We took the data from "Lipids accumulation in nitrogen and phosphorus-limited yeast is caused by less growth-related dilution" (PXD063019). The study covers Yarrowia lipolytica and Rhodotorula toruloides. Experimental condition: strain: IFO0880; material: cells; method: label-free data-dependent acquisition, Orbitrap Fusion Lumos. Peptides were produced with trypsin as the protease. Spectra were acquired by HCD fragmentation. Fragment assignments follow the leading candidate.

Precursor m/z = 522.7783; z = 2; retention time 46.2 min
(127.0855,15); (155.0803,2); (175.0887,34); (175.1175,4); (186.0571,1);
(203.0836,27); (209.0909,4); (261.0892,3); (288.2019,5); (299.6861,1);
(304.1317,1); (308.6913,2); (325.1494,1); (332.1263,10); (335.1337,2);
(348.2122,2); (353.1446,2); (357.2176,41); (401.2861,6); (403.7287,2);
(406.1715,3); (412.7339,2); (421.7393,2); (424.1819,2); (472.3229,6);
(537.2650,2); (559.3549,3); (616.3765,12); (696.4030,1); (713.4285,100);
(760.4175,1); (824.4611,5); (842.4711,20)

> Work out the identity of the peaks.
{"int PG-28": 127.0855, "int PG": 155.0803, "a2": 175.0887, "y1": 175.1175, "b2": 203.0836, "int ME": 261.0892, "y2": 288.2019, "y6-18^2": 299.6861, "a3": 304.1317, "y6^2": 308.6913, "b3": 332.1263, "y7-18^2": 348.2122, "y7^2": 357.2176, "y3": 401.2861, "y8-18^2": 412.7339, "y8^2": 421.7393, "y4": 472.3229, "y5": 559.3549, "y6": 616.3765, "y7-17": 696.4030, "y7": 713.4285, "y8-18": 824.4611, "y8": 842.4711}

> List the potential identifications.
AMEPGSAILR, probability 0.99

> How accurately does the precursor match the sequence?
By calculation the m/z is 522.7790, which means an error of -1.3 ppm.